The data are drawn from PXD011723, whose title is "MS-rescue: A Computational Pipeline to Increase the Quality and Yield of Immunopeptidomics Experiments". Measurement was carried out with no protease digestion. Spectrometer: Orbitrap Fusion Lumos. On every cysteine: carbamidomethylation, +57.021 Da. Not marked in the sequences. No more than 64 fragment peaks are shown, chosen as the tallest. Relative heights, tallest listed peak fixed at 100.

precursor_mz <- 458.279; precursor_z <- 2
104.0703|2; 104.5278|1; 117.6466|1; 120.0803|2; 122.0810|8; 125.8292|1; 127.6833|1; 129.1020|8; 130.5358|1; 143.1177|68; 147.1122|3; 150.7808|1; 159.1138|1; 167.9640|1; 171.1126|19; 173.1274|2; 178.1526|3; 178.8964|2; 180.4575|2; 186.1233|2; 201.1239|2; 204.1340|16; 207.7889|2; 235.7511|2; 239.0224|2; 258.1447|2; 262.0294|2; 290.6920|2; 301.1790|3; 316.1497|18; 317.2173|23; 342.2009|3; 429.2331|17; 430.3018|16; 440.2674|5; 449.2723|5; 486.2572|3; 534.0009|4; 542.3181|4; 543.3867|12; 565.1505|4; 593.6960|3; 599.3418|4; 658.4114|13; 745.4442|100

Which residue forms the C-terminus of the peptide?
Lysine, i.e. K.

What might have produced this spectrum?
GLSDIILGK
How sure: 0.99
Could also be: none in contention

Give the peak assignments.
mz,ion
745.44,y7
143.12,a2
317.22,y3
171.11,b2
316.15,internal LSD
429.23,internal LSDI
204.13,y2
430.30,y4
658.41,y6
543.39,y5
129.10,y1-18
449.27,prec-18^2
599.34,b6
486.26,b5
147.11,y1
342.20,internal DII
258.14,b3
186.12,y2-18
201.12,internal LS
173.13,internal LS-28

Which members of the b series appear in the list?
b2, b3, b5 and b6.

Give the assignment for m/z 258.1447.
That peak, m/z 258.1447, is b3: the first 3 residues (GLS), charge 1+.

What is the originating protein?
Epidermal growth factor receptor substrate 15-like 1 (EPS15L1, Q9UBC2), residues 47 to 55.

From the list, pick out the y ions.
y1, y2, y3, y4, y5, y6 and y7.